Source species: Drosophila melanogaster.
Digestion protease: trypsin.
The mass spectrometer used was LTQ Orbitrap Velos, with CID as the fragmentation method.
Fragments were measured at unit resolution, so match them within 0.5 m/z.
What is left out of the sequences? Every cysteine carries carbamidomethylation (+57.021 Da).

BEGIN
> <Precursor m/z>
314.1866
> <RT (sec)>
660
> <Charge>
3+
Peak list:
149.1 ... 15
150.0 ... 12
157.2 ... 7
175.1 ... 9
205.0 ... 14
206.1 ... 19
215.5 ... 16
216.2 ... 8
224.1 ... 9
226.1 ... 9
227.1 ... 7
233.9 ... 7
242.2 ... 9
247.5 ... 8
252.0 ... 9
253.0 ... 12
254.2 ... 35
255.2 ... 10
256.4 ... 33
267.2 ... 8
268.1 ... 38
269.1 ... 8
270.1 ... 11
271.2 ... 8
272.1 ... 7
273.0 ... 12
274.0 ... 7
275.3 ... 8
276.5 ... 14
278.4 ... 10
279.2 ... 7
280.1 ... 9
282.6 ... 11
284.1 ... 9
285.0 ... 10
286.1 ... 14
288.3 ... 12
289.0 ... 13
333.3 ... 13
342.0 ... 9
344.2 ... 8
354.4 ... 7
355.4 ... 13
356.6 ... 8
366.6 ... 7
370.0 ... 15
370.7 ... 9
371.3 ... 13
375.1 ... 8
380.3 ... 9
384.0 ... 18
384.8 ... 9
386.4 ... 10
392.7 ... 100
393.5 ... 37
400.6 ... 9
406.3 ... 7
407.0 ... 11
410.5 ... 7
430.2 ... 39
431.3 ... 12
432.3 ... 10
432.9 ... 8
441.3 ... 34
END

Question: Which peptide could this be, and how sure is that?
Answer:
1. RPTRPGTR (prob. 0.99)

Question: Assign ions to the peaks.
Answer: 175.1 y(1), 430.2 y(4), 344.2 y(6)(2+), 392.7 y(7)(2+), 254.2 b(2), 256.4 b(4)(2+) or b(7)(3+), 333.3 y(3) or b(6)(2+), 384.0 b(7)(2+) or y(7)-H2O(2+), 431.3 y(4) 13C

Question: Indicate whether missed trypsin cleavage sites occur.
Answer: None were missed.

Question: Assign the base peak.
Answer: The identity of the m/z 392.7 peak is y(7)(2+): the last 7 residues (PTRPGTR), charge 2+.

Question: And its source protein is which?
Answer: Eukaryotic translation initiation factor 5B (eIF5B, Q9NJH7), residues 403 to 410; it is shared, with other genes numbering 2.